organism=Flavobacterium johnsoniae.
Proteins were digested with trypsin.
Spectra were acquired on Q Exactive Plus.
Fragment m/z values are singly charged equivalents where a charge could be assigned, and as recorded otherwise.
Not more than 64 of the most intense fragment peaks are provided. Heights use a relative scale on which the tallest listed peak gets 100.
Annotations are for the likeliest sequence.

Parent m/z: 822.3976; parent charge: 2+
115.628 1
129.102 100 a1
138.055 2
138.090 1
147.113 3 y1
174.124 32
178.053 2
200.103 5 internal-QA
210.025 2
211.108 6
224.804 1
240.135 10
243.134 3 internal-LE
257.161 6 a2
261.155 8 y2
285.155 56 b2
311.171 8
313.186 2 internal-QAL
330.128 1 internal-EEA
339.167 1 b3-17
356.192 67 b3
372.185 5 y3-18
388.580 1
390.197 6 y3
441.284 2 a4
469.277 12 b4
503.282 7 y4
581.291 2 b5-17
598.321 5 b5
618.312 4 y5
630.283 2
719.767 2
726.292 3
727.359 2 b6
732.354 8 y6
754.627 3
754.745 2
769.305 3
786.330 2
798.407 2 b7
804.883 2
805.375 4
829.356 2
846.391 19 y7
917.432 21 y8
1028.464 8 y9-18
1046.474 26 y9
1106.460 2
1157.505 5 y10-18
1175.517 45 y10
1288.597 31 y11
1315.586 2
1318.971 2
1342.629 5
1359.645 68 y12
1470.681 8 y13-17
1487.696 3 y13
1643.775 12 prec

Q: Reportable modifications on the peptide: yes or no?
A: Yes; carbamidomethylation on the N-terminus.

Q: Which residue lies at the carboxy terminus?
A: Lysine [K].

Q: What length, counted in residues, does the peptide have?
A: 14 residues long.

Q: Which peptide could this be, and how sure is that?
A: (+57.02)-VQALEEANNDLENK
Estimated confidence: very likely, 85%

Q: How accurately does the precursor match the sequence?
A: The error is +0.5 ppm, given a calculated m/z of 822.3972.

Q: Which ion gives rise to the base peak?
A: m/z 129.102: a1, the first residue (V), charge 1+, minus CO.